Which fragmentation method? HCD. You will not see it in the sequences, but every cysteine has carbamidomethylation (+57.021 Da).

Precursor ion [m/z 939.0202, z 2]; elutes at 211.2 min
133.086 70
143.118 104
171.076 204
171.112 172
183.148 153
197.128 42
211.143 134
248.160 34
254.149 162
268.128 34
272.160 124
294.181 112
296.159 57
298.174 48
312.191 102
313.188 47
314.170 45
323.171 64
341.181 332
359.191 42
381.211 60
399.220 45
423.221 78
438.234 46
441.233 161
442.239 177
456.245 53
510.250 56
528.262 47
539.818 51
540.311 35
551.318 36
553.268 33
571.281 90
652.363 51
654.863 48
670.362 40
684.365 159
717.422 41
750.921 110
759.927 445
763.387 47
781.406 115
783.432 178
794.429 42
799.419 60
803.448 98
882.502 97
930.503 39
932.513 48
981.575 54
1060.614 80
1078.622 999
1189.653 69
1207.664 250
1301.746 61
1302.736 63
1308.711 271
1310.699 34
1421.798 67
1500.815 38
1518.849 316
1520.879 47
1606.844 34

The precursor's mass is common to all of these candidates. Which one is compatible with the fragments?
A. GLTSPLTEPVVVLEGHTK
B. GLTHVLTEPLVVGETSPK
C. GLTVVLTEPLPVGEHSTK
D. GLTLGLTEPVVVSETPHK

The answer is GLTSPLTEPVVVLEGHTK, option A. Compare the matched b and y ions: 21 for A, 3 for B, 4 for C and 5 for D.

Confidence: near certain
Annotation:
m/z 1078.622: y10
m/z 759.927: y14^2+
m/z 341.181: b4-18
m/z 1518.849: y14
m/z 1308.711: y12
m/z 1207.664: y11
m/z 783.432: y7
m/z 442.239: y4
m/z 171.112: b2
m/z 254.149: b3-18
m/z 441.233: internal PLTE
m/z 684.365: y6
m/z 183.148: internal PL-28
m/z 211.143: internal PL
m/z 272.160: b3
m/z 781.406: b8-18
m/z 294.181: internal PLT-18
m/z 750.921: y14-18^2+
m/z 143.118: a2
m/z 312.191: internal PLT
m/z 803.448: y15^2+
m/z 882.502: y8
m/z 571.281: y5
m/z 1060.614: y10-18
m/z 1189.653: y11-18
m/z 1421.798: y13
m/z 799.419: b8
m/z 981.575: y9
m/z 456.245: b5
m/z 539.818: y10^2+
m/z 652.363: b7-18
m/z 654.863: y12^2+
m/z 298.174: internal SPL
m/z 438.234: b5-18
m/z 399.220: internal LTSP
m/z 359.191: b4
m/z 197.128: internal PV
m/z 930.503: prec-17^2+
m/z 551.318: b6-18
m/z 248.160: y2
m/z 553.268: y5-18